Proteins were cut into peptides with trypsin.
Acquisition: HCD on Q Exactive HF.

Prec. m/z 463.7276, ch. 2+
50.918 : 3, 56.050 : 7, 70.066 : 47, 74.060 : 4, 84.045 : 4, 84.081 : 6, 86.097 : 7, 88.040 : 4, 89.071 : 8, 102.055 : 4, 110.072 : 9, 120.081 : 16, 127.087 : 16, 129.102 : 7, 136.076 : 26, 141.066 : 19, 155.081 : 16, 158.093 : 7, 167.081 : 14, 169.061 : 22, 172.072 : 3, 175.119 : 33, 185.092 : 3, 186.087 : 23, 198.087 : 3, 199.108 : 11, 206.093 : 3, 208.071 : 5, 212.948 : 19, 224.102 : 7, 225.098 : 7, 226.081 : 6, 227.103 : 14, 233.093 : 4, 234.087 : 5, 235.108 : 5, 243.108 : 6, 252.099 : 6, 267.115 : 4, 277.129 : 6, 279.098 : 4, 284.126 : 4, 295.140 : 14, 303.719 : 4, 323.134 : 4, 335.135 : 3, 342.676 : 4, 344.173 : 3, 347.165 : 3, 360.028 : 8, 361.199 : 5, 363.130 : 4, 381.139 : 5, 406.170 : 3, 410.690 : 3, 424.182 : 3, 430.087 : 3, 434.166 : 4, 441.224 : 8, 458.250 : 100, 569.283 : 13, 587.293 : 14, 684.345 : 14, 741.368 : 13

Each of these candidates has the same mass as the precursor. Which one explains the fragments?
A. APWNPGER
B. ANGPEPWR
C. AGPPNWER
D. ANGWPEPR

Select B (ANGPEPWR). Counting the matched b and y ions gives 1 for A, 9 for B, 1 for C and 6 for D.

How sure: near certain, 99%
Fragment ions: {"70.066": "immonium P", "84.045": "immonium E-H2O", "102.055": "immonium E", "127.087": "internal GP-CO", "155.081": "internal GP", "158.093": "a2", "169.061": "b2-NH3", "172.072": "internal NG", "175.119": "y1", "186.087": "b2", "199.108": "internal PE-CO", "225.098": "b3-H2O", "226.081": "b3-NH3", "227.103": "internal PE", "243.108": "b3", "284.126": "internal GPE", "323.134": "b4-NH3", "342.676": "y5++", "344.173": "y2-NH3", "361.199": "y2", "441.224": "y3-NH3", "458.250": "y3", "569.283": "y4-H2O", "587.293": "y4", "684.345": "y5", "741.368": "y6"}